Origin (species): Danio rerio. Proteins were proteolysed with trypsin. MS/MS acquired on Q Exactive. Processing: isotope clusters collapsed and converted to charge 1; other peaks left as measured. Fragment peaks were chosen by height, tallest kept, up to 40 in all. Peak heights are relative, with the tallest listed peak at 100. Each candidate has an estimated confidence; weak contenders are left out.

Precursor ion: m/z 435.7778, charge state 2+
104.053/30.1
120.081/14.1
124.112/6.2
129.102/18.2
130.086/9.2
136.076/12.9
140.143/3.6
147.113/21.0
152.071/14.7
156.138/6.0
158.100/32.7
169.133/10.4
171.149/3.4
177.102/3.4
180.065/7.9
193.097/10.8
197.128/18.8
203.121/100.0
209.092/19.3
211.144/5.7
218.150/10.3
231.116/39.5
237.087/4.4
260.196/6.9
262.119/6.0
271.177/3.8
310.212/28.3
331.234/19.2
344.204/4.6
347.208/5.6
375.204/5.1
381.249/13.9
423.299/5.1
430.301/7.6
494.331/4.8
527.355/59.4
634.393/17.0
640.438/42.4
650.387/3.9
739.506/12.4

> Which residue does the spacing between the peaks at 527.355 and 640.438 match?
Observed difference: 113.083. Matching residue: leucine or isoleucine (L/I). Residue mass: 113.084.

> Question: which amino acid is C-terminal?
Lysine, K.

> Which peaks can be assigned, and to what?
- 147.113: y1 +K
- 218.150: y2 +A
- 331.234: y3 +L
- 430.301: y4 +V
- 527.355: y5 +P
- 640.438: y6 +L
- 739.506: y7 +V
- 231.116: b2 +MV
- 344.204: b3 +L
- 129.102: y1-H2O
- 130.086: y1-NH3
- 203.121: a2
- 169.133: internal PV-CO
- 197.128: internal PV
- 211.144: internal LP
- 310.212: internal VLP
- 381.249: internal PVLA
- 423.299: internal LPVL
- 104.053: imm M

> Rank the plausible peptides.
MVLPVLAK
Confidence in the match: very strong, 99%

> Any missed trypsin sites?
It has none.